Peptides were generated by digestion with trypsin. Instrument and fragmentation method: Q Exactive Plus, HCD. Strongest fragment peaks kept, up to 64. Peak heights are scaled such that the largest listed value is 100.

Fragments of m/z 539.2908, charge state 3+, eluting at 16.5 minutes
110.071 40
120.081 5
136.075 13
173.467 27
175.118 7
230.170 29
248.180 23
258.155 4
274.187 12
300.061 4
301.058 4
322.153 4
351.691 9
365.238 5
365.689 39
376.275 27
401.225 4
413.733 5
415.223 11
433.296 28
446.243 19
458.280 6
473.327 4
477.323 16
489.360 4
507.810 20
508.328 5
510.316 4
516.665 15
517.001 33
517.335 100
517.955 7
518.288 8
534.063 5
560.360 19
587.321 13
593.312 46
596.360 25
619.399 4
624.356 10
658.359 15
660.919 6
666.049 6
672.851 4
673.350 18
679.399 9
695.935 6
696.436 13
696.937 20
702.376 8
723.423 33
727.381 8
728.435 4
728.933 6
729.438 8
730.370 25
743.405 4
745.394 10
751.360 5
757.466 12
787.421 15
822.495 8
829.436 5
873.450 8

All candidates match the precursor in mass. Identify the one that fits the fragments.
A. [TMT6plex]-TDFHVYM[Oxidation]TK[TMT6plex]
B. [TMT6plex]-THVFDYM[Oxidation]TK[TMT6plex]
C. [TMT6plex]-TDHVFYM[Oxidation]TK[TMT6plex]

Option A. Matching b and y ions: 10 for A, 6 for B and 7 for C.

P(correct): 99%
Peak assignments:
* 110.071 = Imm-H
* 120.081 = Imm-F
* 136.075 = Imm-Y
* 230.170 = whole tag
* 365.689 = b4 2+
* 376.275 = y1
* 415.223 = b5 2+
* 446.243 = b2
* 477.323 = y2
* 517.955 = prec-CH4SO 3+
* 518.288 = prec-CH4SO 3+ iso1
* 560.360 = y3-CH4SO
* 593.312 = b3
* 624.356 = y3
* 702.376 = a4
* 723.423 = y4-CH4SO
* 730.370 = b4
* 787.421 = y4
* 822.495 = y5-CH4SO
* 829.436 = b5